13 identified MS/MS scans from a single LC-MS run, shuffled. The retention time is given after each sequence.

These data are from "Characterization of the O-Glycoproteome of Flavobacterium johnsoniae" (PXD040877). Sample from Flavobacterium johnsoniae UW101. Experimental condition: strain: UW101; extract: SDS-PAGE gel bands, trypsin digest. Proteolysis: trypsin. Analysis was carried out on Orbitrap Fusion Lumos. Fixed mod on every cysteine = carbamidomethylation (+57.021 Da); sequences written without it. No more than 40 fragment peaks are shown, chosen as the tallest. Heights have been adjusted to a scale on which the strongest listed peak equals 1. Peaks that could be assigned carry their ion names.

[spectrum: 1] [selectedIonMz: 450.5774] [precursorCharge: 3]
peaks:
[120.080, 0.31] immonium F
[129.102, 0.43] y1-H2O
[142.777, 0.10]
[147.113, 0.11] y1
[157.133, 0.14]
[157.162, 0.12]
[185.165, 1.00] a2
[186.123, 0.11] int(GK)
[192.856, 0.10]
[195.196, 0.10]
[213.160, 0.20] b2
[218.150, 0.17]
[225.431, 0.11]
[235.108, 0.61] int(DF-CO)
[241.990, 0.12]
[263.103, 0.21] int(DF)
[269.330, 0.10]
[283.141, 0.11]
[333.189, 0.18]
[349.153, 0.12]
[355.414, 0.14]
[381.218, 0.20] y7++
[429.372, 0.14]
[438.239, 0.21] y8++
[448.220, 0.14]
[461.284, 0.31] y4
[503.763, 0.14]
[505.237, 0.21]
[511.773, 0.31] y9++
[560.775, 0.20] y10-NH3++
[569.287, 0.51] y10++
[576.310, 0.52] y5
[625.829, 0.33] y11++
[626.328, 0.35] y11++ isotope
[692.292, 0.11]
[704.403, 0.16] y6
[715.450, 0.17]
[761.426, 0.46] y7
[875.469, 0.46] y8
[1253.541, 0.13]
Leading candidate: VLDFNGKDTGRK 99%
RT: 20.7 min

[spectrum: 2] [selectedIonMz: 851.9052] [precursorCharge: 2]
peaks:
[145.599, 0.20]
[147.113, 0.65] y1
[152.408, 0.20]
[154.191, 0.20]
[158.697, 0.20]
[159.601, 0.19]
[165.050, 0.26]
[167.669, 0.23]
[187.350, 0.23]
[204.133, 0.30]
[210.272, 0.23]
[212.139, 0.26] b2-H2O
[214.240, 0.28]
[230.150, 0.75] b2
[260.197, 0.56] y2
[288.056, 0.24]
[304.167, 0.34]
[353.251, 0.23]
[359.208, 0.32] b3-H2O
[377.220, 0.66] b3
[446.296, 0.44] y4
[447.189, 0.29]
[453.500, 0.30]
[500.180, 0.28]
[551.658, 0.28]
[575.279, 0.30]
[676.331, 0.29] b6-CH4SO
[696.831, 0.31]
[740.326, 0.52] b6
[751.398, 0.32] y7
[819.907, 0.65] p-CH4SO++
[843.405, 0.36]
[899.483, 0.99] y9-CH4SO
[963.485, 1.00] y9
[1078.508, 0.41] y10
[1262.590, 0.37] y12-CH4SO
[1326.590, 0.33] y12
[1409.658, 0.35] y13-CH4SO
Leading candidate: TKFTM(ox)DPDM(ox)SASVIK 99%
RT: 24.7 min

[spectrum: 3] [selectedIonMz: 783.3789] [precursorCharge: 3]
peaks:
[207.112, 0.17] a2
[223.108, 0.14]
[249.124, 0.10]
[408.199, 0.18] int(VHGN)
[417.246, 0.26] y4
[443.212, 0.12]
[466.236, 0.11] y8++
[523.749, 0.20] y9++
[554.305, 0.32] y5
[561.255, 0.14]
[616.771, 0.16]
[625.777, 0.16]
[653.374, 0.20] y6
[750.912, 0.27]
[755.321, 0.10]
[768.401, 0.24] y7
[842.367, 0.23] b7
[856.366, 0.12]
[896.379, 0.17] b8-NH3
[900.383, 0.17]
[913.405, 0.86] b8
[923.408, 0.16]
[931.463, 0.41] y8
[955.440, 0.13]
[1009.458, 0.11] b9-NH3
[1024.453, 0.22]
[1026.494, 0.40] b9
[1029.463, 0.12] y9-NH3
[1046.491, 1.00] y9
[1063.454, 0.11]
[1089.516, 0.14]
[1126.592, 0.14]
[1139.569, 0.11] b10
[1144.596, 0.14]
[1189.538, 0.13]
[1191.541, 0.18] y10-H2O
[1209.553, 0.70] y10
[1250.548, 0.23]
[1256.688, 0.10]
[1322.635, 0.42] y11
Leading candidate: AYDKYSNAILYDYDVHGNVK 99%
RT: 30.5 min

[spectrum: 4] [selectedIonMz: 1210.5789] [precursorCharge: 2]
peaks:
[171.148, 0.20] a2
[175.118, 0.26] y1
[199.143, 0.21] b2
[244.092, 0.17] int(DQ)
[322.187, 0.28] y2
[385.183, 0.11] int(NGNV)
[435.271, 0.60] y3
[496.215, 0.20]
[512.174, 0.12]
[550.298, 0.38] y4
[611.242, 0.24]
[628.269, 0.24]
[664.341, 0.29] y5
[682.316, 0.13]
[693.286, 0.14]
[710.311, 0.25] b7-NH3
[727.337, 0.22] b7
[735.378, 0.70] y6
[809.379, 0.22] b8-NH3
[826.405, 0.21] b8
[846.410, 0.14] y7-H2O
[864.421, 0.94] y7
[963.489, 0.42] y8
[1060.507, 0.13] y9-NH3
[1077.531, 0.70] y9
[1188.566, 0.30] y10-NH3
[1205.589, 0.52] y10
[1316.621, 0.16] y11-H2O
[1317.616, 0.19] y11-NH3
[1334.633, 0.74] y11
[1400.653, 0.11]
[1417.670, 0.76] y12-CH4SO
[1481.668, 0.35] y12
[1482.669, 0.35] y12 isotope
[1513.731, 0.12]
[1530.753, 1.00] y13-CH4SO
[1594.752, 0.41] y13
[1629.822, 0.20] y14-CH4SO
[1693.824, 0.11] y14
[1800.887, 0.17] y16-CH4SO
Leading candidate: VVDQNGNVLM(ox)EQNVEANDIFR 99%
RT: 37.8 min

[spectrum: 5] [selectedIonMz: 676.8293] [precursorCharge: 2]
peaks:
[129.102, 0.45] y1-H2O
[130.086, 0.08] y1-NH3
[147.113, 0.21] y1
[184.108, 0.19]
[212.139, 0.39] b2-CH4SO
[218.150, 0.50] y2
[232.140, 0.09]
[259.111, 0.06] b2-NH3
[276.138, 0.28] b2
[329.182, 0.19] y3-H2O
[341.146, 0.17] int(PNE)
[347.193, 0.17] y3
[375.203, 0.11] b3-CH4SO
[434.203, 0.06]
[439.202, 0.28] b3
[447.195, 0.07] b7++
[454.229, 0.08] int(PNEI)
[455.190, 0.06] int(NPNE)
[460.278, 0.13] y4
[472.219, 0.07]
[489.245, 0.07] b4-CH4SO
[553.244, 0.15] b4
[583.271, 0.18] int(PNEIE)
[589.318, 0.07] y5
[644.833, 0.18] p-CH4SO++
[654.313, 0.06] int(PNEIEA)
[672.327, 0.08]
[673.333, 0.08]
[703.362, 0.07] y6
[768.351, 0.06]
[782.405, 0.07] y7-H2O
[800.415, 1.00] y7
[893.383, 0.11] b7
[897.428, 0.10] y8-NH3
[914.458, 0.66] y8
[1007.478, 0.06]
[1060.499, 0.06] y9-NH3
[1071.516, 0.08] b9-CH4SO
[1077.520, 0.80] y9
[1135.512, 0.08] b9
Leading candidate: M(ox)KYNPNEIEAK 99%
RT: 20.9 min

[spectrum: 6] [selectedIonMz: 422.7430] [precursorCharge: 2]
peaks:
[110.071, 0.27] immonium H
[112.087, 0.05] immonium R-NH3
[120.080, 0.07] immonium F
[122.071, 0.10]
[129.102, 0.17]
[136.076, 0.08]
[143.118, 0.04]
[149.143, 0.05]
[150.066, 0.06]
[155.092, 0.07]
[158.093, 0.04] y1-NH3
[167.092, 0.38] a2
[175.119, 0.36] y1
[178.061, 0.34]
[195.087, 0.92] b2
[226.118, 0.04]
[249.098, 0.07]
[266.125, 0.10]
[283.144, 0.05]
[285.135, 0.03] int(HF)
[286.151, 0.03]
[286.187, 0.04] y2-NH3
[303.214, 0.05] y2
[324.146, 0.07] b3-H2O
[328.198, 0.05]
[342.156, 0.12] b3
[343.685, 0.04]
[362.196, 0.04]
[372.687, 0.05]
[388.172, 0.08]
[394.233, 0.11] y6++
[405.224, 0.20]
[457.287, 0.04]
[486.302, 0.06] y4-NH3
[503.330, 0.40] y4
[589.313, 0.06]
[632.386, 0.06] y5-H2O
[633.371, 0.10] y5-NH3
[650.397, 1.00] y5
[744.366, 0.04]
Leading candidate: GHFSLKR 99%
RT: 19.3 min

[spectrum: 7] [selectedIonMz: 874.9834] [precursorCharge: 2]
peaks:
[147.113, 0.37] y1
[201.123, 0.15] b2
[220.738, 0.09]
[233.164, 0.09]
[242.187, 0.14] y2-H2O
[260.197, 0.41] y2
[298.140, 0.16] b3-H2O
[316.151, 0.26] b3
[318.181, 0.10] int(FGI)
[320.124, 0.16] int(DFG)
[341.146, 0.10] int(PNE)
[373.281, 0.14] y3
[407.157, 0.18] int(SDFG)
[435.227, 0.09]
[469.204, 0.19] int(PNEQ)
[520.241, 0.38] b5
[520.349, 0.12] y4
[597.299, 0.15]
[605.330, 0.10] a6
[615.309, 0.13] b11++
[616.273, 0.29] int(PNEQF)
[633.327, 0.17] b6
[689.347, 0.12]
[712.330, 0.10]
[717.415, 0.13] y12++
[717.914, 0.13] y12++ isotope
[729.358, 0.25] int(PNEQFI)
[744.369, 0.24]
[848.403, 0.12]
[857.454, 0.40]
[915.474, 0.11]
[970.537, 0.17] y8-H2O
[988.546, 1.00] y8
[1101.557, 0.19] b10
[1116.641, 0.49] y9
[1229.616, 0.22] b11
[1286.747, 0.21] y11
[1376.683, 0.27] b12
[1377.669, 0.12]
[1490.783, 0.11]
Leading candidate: LSDFGIKPNEQFIIK 99%
RT: 36.4 min

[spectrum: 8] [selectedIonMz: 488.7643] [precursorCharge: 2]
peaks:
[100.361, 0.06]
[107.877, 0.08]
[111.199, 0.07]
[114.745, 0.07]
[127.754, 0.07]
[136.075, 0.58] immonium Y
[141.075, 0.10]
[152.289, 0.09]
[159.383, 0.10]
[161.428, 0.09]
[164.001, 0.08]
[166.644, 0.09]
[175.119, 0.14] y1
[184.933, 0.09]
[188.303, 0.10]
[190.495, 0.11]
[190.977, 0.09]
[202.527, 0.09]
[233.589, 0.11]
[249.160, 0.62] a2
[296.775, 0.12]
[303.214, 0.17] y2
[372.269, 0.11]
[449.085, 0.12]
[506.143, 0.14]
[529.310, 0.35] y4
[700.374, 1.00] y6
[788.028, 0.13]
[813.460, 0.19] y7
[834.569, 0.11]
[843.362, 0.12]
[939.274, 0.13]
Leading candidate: YLGNPEKR 99%
RT: 18.2 min

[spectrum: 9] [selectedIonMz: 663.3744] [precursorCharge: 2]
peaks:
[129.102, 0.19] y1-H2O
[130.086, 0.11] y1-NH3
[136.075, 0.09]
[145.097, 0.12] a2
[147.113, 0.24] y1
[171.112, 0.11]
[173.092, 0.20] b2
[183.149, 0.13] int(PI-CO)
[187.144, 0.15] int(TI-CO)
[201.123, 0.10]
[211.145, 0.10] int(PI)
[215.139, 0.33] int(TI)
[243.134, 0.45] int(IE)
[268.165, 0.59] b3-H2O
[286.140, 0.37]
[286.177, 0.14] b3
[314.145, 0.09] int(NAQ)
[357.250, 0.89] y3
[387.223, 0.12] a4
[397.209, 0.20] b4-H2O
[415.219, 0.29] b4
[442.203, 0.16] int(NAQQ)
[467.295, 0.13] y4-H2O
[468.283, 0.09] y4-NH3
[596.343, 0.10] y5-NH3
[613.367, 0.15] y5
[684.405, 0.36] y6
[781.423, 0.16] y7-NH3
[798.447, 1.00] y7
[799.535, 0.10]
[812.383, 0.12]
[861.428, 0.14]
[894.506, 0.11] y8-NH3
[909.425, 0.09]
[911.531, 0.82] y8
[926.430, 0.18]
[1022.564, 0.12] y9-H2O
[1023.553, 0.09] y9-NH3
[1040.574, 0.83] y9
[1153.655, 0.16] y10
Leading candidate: ATIEINAQQPIK 99%
RT: 29.2 min

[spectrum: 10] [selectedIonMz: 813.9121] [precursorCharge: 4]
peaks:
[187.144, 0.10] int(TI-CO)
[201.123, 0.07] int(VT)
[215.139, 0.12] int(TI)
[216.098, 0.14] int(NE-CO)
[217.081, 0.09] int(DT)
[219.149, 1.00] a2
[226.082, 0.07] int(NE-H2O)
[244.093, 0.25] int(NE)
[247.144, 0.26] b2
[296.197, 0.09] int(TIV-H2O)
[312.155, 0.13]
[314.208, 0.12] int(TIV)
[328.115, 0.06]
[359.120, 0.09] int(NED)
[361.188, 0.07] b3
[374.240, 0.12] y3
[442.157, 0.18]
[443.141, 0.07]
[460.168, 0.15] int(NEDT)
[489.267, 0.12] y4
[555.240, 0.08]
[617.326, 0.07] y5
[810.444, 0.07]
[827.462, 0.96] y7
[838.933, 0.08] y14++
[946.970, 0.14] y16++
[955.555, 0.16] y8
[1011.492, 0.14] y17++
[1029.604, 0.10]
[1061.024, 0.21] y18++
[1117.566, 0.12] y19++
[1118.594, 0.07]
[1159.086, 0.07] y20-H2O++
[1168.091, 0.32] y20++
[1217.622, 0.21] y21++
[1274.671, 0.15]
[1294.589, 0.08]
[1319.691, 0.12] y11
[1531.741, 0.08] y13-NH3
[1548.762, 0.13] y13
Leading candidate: FVNEDTIVTIVETDKNDSNYKPLQDNLK 99%
RT: 38.9 min

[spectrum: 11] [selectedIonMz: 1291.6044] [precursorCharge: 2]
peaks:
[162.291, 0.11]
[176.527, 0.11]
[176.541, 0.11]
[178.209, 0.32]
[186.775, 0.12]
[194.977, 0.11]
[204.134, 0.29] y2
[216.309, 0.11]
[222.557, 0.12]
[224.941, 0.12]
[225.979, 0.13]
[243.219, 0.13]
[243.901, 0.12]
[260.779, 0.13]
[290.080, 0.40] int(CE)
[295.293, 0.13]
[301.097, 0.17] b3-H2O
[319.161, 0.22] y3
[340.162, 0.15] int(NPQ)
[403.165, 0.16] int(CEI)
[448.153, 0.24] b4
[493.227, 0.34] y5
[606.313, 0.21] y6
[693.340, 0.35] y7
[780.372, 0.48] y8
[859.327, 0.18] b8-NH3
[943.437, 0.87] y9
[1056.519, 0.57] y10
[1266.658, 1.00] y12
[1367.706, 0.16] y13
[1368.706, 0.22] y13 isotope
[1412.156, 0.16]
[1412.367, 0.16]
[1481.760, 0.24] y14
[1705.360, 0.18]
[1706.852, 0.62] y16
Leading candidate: GTCEINSNPQNTPIIYSSLSSDGK 99%
RT: 35.6 min

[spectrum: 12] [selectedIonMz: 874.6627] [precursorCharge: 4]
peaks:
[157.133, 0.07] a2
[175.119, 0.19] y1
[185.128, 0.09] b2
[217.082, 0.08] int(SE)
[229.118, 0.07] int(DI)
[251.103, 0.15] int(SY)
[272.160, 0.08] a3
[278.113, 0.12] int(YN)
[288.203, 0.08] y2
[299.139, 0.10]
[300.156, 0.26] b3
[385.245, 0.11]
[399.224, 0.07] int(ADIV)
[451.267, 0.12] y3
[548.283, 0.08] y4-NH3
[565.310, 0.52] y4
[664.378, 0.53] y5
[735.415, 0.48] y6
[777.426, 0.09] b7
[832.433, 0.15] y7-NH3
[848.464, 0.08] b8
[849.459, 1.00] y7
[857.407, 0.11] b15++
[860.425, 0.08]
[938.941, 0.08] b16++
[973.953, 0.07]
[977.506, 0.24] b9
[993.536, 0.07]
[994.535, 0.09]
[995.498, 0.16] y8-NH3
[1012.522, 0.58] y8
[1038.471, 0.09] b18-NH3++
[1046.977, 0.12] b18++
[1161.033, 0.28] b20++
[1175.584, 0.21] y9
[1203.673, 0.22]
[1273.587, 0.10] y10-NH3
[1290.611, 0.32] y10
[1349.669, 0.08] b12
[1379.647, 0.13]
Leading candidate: IADIVQHAEKEDNSYYSEIDYYNAVNYLR 98%
RT: 39.7 min

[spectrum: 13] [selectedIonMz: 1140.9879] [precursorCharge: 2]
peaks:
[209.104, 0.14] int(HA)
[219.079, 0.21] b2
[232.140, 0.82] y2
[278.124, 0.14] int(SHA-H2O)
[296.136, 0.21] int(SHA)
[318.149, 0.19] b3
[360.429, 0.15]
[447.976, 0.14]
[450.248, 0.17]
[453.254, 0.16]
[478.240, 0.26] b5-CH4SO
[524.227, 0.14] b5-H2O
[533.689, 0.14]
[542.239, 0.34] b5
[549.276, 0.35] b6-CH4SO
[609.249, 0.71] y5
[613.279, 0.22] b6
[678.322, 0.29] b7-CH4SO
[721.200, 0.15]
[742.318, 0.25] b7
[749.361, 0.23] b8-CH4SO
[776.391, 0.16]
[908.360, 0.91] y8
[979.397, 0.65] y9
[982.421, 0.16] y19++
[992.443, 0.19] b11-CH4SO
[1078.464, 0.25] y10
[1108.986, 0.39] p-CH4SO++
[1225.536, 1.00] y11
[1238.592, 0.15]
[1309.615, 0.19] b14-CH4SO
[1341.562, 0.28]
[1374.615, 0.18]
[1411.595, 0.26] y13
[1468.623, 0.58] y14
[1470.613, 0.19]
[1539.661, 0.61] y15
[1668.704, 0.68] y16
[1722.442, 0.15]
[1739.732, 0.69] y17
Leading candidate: M(ox)AVSHAEAGADFVAPSDMMDGR 99%
RT: 32.1 min